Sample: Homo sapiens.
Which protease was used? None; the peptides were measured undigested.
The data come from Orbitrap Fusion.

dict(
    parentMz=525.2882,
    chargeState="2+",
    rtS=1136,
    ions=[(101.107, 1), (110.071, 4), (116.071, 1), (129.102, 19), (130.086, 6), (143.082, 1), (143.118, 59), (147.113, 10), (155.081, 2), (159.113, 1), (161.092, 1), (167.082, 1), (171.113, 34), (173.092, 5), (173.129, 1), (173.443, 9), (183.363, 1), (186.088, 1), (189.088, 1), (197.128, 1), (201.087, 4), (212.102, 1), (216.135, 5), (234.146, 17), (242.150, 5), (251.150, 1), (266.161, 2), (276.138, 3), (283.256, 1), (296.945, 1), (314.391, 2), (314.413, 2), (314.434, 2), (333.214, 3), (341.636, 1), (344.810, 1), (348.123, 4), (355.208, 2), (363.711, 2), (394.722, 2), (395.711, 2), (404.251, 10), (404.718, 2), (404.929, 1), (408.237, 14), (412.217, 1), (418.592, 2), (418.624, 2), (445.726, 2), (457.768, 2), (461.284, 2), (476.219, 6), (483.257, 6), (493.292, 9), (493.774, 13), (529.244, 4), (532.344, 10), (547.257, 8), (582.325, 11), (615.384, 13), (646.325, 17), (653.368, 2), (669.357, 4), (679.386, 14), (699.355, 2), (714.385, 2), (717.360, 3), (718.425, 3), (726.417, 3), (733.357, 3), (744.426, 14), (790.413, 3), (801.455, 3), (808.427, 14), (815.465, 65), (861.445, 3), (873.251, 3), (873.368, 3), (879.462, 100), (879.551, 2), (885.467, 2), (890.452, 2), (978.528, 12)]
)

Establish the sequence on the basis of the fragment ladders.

Precursor m/z 525.2882 at 2+ works out to 1048.562 Da neutral mass.

y series, C-terminal residue first, counted from water plus a proton (19.018):
y1 147.113: +128.095 = K
y2 234.146: +87.033 = S
y3 333.214: +99.068 = V
y4 404.251: +71.037 = A
y5 532.344: +128.093 = K
y6 679.386: +147.042 = M(+15.99)
y7 808.427: +129.041 = E
y8 879.462: +71.035 = A
y9 978.528: +99.066 = V
Spacing between the final y ion and MH+: 71.04 = A

The b series goes from the N-terminus, and its starting value is a proton (1.007):
b2 171.113: +170.106 = perhaps A + V, or G + L/I (order unknown)
b3 242.150: +71.037 = A
b(n) 646.325: +404.175 = unidentified residues
b(n) 717.360: +71.035 = A
MH+ less water exceeds the last b ion by 314.20, corresponding to unidentified residues

So the match is AVAEM(ox)KAVSK, and its mass works out to 1048.559 Da.

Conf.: 0.99
Matched peaks:
101.11 imm K
129.10 y1-H2O
130.09 y1-NH3
143.12 a2
147.11 y1
171.11 b2
173.09 int. AE-CO
201.09 int. AE
216.14 y2-H2O
234.15 y2
242.15 b3
276.14 int. M(ox)K
333.21 y3
348.12 int. AEM(ox)
395.71 y7-H2O^2
404.25 y4
404.72 y7^2
476.22 int. AEM(ox)K
493.29 precursor-CH4SO^2
532.34 y5
582.33 b6-CH4SO
615.38 y6-CH4SO
646.33 b6
653.37 b7-CH4SO
679.39 y6
699.36 b7-H2O
717.36 b7
744.43 y7-CH4SO
790.41 y7-H2O
808.43 y7
815.47 y8-CH4SO
861.45 y8-H2O
879.46 y8
978.53 y9